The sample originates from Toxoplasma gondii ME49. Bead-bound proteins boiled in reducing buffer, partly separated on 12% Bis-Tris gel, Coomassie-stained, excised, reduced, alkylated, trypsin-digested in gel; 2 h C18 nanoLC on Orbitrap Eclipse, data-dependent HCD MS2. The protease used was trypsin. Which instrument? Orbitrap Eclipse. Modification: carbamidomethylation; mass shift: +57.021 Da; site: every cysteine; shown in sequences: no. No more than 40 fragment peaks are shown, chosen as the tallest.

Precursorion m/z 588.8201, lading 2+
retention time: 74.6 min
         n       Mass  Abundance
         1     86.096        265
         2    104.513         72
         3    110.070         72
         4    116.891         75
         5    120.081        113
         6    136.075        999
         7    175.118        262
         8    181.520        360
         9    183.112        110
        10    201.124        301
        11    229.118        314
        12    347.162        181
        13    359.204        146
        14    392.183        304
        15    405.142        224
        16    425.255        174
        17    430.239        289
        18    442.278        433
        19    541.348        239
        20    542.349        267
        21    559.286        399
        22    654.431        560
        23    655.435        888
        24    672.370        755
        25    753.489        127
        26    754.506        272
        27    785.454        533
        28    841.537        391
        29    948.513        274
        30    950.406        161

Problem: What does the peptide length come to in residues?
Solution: Its length is 10 residues.

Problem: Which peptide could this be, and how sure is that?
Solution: DLYILEAPSR, 90%

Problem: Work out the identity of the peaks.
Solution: 86.096 imm(L/I); 136.075 imm(Y); 175.118 y1; 201.124 a2; 229.118 b2; 359.204 y3; 392.183 b3; 430.239 y4; 559.286 y5; 672.370 y6; 785.454 y7; 948.513 y8

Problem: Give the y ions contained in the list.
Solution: y1, y3, y4, y5, y6, y7 and y8.

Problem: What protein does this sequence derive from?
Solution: Uncharacterized protein (TGME49_266435, S8G7E2), residues 1284 to 1293.